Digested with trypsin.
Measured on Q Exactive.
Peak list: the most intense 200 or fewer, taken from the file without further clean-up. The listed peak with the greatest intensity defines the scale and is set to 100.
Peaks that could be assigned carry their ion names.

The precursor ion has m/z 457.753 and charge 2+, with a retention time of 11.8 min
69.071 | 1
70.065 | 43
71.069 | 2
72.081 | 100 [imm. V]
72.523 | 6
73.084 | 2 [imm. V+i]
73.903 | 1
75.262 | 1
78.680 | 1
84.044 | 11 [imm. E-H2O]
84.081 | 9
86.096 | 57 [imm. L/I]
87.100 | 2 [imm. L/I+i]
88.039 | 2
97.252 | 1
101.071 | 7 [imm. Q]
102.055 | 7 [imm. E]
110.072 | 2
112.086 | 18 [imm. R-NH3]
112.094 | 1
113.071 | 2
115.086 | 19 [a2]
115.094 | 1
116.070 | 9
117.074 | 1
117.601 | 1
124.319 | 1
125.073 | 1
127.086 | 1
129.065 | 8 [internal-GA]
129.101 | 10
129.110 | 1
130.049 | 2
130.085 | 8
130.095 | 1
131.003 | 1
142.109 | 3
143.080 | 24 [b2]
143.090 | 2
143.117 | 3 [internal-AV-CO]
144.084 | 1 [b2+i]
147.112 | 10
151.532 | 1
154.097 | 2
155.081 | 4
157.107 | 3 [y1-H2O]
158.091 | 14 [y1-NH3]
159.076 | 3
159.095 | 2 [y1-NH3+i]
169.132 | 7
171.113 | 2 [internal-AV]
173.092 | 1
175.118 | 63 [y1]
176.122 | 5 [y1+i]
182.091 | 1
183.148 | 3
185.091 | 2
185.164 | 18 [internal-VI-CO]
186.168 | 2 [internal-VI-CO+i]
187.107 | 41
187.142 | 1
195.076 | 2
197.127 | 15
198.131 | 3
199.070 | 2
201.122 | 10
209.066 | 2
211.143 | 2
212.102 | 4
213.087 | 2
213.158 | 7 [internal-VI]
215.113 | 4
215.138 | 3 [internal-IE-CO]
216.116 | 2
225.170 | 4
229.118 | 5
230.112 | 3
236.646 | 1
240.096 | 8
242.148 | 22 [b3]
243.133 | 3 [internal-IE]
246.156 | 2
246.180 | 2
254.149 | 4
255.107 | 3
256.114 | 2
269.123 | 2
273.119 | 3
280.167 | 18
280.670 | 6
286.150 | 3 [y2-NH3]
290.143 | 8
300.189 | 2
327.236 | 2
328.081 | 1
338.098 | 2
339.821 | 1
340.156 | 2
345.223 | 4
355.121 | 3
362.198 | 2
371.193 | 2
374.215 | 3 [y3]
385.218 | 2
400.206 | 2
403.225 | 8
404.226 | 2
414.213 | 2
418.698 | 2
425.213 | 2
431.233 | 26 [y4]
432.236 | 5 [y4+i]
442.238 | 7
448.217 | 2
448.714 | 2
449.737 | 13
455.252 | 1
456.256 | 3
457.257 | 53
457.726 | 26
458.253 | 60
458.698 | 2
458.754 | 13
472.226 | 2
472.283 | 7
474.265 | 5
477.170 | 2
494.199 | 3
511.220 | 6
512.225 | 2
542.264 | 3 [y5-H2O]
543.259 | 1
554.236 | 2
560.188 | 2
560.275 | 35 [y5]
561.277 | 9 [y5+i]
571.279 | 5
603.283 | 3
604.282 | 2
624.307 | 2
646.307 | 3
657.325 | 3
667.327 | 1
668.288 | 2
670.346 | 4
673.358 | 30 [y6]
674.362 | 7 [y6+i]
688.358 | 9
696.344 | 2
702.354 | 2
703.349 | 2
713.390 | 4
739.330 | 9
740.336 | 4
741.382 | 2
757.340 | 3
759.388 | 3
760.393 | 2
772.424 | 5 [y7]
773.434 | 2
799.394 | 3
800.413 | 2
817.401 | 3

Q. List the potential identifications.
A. AAVIEGAQR, probability 99%

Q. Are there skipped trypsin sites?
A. No site was missed.

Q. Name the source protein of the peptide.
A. ATP-dependent zinc metalloprotease FtsH (ftsH, A0A0K2GHB2), residues 574 to 582.

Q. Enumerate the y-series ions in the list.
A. y1, y3, y4, y5, y6 and y7.

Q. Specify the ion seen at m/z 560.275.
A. Assignment for m/z 560.275: y5, i.e. the last 5 residues (EGAQR), charge 1+.